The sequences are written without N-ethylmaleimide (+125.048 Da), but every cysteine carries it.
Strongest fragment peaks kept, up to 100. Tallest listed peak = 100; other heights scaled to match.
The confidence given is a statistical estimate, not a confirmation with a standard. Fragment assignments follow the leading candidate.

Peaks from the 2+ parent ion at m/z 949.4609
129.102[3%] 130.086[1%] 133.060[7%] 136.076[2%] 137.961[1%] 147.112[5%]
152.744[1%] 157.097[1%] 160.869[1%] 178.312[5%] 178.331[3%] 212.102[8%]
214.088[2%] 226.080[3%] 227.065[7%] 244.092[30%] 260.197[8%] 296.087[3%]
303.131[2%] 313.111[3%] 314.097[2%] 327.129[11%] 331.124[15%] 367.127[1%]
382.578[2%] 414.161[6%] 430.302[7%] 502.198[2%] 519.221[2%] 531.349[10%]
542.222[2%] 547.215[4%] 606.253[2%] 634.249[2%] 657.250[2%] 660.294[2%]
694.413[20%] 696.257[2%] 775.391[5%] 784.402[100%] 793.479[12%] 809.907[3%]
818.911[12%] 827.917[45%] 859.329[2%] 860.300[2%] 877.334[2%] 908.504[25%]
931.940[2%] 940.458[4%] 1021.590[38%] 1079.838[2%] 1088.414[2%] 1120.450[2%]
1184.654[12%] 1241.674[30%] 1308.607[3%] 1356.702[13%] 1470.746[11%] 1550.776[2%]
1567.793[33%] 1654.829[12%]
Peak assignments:
147.112  y1 +K
260.197  y2 +L
430.302  y4 +GL
531.349  y5 +T
694.413  y6 +Y
793.479  y7 +V
908.504  y8 +D
1021.590  y9 +L
1184.654  y10 +Y
1241.674  y11 +G
1356.702  y12 +D
1470.746  y13 +N
1567.793  y14 +P
784.402  y14^2
1654.829  y15 +S
827.917  y15^2
244.092  b2 +DQ
331.124  b3 +S
542.222  b5 +PN
657.250  b6 +D
877.334  b8 +GY
129.102  y1-H2O
130.086  y1-NH3
1550.776  y14-NH3
775.391  y14-H2O^2
818.911  y15-H2O^2
226.080  b2-H2O
227.065  b2-NH3
313.111  b3-H2O
314.097  b3-NH3
696.257  b7-H2O
860.300  b8-NH3
1088.414  b10-NH3
303.131  a3
940.458  precursor-H2O^2
212.102  internal-PN
327.129  internal-PND
414.161  internal-SPND
547.215  internal-PNDGY
660.294  internal-PNDGYL
136.076  imm Y
Top candidate: DQSPNDGYLDVYTGLLK
How sure: almost certain
Mods: none
Molecular formula: C84H128N20O30
Precursor mass error: -1.7 ppm
Intensity explained: 91%
Backbone bonds with an ion: 14 of 16
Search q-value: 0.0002
Measured neutral mass: 1896.907 Da

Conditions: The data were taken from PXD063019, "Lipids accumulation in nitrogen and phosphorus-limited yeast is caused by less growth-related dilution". The study's record names Yarrowia lipolytica and Rhodotorula toruloides. Peptides were produced with trypsin as the protease. Fragmented by HCD.